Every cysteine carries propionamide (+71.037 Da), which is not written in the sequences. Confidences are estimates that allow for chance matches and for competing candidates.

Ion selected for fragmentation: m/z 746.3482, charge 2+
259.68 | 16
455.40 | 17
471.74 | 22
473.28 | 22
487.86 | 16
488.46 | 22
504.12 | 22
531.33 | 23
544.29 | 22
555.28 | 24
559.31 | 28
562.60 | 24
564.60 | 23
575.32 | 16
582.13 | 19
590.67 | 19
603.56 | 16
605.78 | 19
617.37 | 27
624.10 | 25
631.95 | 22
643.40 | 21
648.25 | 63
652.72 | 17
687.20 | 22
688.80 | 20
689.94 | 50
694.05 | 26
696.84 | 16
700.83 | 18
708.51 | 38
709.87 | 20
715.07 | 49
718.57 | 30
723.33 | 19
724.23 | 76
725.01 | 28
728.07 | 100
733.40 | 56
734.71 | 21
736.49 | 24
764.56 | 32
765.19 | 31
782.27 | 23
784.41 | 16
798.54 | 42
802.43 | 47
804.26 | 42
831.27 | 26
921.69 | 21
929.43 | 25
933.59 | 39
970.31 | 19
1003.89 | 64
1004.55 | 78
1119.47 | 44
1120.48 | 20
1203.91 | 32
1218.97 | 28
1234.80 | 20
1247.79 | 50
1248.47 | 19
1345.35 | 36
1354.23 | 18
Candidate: LMGADAMDNPDTLK
Chance of being right: 99%
Molecular formula: C61H102N16O23S2 | Explained intensity: 24% | Cleavages seen: 7 of 13 | Source protein: ABC transporter substrate-binding protein (Defa_13500, A0ABQ0E841) | Protein's organism: Desulfovibrio falkowii | Observed mass: 1490.682 Da | Order taken from the database: G3-A4, N9-K14
Peak identities:
b5	488.46
a6	531.33
y5-18	555.28
b6	559.31
y6	687.20
y13^2	689.94
y7-18	784.41
y7	802.43
y8	933.59
y9	1004.55
y10	1119.47
y10 iso1	1120.48
y12	1247.79

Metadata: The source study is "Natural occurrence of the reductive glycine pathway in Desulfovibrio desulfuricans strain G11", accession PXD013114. The biological material was derived from Desulfovibrio falkowii. Sample conditions: strain: G11 (DSM 7057); material: cells; medium: heterotrophic (acetate/H2/CO2/sulphate); time: late exponential phase. Enzyme used for proteolysis: trypsin. The measurements used LTQ Orbitrap as the mass spectrometer and CID for fragmentation. MS2 resolution: low (0.5 m/z tolerance).